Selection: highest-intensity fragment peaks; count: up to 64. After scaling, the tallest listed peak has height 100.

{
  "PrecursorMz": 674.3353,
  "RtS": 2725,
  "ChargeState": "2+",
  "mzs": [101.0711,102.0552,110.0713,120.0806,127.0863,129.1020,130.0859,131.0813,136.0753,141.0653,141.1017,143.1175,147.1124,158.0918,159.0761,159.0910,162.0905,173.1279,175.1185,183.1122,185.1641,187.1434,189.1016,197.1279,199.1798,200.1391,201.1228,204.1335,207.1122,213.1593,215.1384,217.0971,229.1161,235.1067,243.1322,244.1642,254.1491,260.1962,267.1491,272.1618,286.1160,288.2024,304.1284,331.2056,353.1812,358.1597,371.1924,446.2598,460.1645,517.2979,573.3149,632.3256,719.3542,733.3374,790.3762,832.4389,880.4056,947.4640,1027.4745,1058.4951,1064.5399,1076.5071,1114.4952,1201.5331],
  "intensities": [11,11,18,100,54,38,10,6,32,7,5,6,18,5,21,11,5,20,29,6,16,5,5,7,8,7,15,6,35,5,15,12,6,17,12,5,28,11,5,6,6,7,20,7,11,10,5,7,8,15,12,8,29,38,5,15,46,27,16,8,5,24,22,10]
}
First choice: ASIEDLSDAE(+57.02)LK - 0.90
Molecular formula: C56H94N14O24 | Theoretical neutral mass: 1346.6565 Da | Error: -0.4 ppm | Matched intensity: 33% | Bonds covered: 10 of 11 | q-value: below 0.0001 | Measured neutral mass: 1346.656 Da | Order not fixed by the main ion series: A1-S2
Annotated peaks: y1 147.1124, y2 260.1962, y3 446.2598, y4 517.2979, y5 632.3256, y6 719.3542, y7 832.4389, y8 947.4640, y9 1076.5071, b2 159.0761, b3 272.1618, y1-H2O 129.1020, y1-NH3 130.0859, y9-H2O 1058.4951, b2-H2O 141.0653, b3-H2O 254.1491, a2 131.0813, a3 244.1642, AE(+57.02)L-H2O internal 353.1812, IED internal 358.1597, AE(+57.02)L internal 371.1924, SDAE(+57.02) internal 460.1645, imm E 102.0552

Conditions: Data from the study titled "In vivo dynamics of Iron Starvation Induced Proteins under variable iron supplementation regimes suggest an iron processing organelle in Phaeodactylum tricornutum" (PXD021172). Sample origin: Phaeodactylum tricornutum. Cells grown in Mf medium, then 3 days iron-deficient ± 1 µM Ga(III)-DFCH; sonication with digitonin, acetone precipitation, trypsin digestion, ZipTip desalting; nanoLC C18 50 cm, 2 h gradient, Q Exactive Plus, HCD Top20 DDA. Recorded for this sample: material: cells. Digestion of the proteins employed trypsin. Data were collected on Q Exactive Plus.